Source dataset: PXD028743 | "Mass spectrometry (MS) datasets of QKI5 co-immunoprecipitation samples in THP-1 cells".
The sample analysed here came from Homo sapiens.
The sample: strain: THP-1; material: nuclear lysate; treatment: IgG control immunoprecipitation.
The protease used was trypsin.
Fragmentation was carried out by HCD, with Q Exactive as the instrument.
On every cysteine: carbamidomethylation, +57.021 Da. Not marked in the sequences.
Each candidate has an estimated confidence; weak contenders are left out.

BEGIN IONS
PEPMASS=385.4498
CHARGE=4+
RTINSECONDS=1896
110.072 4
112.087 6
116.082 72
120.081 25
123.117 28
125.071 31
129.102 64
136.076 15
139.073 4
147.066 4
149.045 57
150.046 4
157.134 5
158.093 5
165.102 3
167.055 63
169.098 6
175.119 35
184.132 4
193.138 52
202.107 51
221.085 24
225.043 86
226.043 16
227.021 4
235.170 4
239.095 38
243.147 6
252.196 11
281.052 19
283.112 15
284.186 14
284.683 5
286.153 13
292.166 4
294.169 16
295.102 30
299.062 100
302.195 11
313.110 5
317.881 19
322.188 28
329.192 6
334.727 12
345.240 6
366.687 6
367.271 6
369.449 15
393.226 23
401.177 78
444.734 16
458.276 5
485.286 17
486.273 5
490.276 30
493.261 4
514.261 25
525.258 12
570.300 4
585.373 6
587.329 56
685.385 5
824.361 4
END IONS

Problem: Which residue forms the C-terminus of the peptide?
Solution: Arginine, R.

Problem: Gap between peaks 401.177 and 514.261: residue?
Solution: Gap: 113.084 | Match: leucine or isoleucine (L/I) | Residue mass: 113.084

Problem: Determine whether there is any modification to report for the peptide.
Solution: Yes, report oxidation on M5.

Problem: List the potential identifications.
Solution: REDLM(ox)YKPPAFR - 99%

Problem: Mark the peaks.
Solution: imm. R-NH3 (112.087), imm. F (120.081), imm. Y (136.076), y1-NH3 (158.093), y1 (175.119), b2 (286.153), y5++ (294.169), y2 (322.188), precursor-CH4SO++++ (369.449), y3 (393.226), b3 (401.177), internal YKPP (486.273), y4 (490.276), b4 (514.261), b8++ (525.258), y5-NH3 (570.300), y5 (587.329), b6 (824.361)